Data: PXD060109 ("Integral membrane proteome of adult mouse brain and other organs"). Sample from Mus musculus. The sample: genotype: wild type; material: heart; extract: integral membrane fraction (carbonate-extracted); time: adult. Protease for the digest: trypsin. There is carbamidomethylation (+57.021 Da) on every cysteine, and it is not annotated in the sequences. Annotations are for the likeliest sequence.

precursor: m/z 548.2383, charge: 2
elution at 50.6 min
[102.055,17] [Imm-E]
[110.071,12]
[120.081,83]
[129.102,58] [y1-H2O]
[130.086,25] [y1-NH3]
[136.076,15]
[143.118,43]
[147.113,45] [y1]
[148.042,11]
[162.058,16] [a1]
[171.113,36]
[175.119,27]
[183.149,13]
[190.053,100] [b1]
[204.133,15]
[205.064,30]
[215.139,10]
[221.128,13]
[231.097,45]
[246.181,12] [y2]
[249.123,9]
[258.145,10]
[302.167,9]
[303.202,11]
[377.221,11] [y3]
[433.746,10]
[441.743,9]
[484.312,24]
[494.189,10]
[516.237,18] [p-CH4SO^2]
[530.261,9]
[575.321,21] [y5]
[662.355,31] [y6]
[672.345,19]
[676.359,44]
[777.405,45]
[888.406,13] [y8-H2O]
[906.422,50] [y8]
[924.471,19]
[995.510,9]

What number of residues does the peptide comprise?
Length: 9 residues.

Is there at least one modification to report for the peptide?
Yes. Modification(s): acetylation on the N-terminus and oxidation on M1.

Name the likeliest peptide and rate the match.
[+42.0106]-M[+15.9949]EDSPTMVK (confidence 0.99)